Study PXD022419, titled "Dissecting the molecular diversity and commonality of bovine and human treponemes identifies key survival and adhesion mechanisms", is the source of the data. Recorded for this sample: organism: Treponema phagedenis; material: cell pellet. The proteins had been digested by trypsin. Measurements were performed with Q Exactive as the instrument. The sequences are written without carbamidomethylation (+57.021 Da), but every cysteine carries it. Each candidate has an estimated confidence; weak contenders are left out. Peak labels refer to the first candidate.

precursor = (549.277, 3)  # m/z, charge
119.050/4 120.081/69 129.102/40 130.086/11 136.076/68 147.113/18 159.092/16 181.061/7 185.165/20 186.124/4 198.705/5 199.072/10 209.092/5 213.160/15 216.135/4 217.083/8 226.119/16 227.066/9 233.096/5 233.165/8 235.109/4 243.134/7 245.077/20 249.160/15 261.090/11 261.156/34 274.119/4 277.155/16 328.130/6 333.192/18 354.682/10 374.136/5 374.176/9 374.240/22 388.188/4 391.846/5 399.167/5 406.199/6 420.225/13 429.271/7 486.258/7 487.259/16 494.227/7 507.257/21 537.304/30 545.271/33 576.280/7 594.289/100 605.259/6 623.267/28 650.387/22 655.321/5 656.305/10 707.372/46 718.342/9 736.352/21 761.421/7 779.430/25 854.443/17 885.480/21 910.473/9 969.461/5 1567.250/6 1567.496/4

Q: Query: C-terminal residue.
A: Lysine, i.e. K.

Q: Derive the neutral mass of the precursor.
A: In daltons, 1644.809, from (m/z − 1.00728) × 3.

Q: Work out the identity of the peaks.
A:
147.113  y1
261.156  y2
374.240  y3
537.304  y4
650.387  y5
779.430  y6
910.473  y7
494.227  b4
623.267  b5
736.352  b6
129.102  y1-H2O
130.086  y1-NH3
761.421  y6-H2O
605.259  b5-H2O
718.342  b6-H2O
374.176  internal-EIM
388.188  internal-ELY-H2O
406.199  internal-ELY
486.258  internal-KDEI
487.259  internal-IMEL
136.076  imm Y

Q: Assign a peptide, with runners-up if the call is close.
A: YSKDEIMELYLNK
Confidence: firm
Could also be: -
Likely co-fragmented peptide: EDFLSSSWK, 2+, precursor 549.76. Ions: b2 245.077, y2 333.192, y3 420.225, y4 507.257, y5 594.289, y6 707.372, y7 854.443